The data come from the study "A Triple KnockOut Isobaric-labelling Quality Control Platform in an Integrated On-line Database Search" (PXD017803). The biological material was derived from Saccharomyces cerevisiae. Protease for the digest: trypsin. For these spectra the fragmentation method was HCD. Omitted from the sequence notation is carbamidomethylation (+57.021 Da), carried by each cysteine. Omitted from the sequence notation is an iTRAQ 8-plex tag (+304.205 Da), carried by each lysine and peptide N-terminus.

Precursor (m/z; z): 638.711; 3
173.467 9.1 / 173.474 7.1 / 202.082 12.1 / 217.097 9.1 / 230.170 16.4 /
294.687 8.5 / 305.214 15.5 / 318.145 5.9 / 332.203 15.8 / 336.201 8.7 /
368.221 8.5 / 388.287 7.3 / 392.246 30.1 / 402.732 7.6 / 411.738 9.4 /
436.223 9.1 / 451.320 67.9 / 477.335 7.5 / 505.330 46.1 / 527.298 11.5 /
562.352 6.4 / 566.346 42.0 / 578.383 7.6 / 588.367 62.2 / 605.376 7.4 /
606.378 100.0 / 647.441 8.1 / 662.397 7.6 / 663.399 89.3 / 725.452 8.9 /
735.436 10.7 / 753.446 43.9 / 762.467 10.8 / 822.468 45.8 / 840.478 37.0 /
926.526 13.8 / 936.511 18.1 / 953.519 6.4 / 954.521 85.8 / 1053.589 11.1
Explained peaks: 451.320 [y1 +K] | 566.346 [y2 +D] | 663.399 [y3 +P] | 332.203 [y3 2+] | 762.467 [y4 +V] | 392.246 [b1 +S] | 505.330 [b2 +L] | 606.378 [b3 +T] | 753.446 [b4 +F] | 840.478 [b5 +S] | 954.521 [b6 +N] | 1053.589 [b7 +V] | 588.367 [b3-H2O] | 735.436 [b4-H2O] | 822.468 [b5-H2O] | 936.511 [b6-H2O] | 477.335 [a2] | 578.383 [a3] | 725.452 [a4] | 926.526 [a6] | 202.082 [int SN] | 305.214 [tag ion]
Peptide call: SLTFSNVVVPDK 99%
Modified residues: only the fixed ones
Calculated mass: 1913.1083 Da
Share of listed intensity explained: 84%
Protein: Transcriptional modulator WTM1 (WTM1, Q12363)
Protein positions: 37-48
Residues the ladder does not order: none